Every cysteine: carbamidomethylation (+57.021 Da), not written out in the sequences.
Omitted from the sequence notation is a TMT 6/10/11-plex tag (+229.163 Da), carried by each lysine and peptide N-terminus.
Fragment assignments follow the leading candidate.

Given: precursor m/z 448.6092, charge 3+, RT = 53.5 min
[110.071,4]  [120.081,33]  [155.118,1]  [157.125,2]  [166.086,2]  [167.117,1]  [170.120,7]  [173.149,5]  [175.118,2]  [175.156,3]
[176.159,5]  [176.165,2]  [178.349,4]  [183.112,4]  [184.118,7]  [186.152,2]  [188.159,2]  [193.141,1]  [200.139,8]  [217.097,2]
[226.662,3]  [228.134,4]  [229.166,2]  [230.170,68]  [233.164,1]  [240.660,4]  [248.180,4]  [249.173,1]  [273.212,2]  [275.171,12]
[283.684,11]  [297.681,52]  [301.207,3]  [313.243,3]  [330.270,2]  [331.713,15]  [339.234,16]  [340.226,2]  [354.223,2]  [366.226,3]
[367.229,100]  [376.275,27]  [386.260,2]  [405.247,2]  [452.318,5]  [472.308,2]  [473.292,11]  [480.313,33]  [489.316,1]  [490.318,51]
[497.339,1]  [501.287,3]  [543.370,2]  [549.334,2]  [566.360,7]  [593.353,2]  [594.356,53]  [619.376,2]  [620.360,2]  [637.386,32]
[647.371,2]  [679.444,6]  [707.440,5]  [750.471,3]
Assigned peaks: y1 +K 376.275; y2 +N 490.318; y3 +F 637.386; y4 +I 750.471; b1 +H 367.229; b1^2 184.118; b2 +I 480.313; b2^2 240.660; b3 +N 594.356; b3^2 297.681; b4 +I 707.440; b4^2 354.223; y2-18 472.308; y2-17 473.292; y3-18 619.376; y3-17 620.360; a1 339.234; a2 452.318; a3 566.360; a4 679.444; internal-IN-28 200.139; internal-IN 228.134; imm. H 110.071; imm. F 120.081; intact tag 230.170
Rank 1: HINIFNK - 99%
PTMs: only the fixed ones | Share of listed intensity explained: 81% | Bond coverage: 6 of 6 | Precursor neutral mass: 1342.806 Da

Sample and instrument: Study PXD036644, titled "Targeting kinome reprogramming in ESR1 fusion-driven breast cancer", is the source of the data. The study covers Homo sapiens and Mus musculus. Cryo-pulverized tumors lysed in 8M urea, LysC/trypsin digested, TMT11 labelled, high-pH RP fractionated (96 to 25 fractions); Fe-NTA phosphopeptide enrichment; Easy-nLC 1200 with Orbitrap Fusion Lumos, HCD. enzyme=trypsin. Fragmentation = HCD.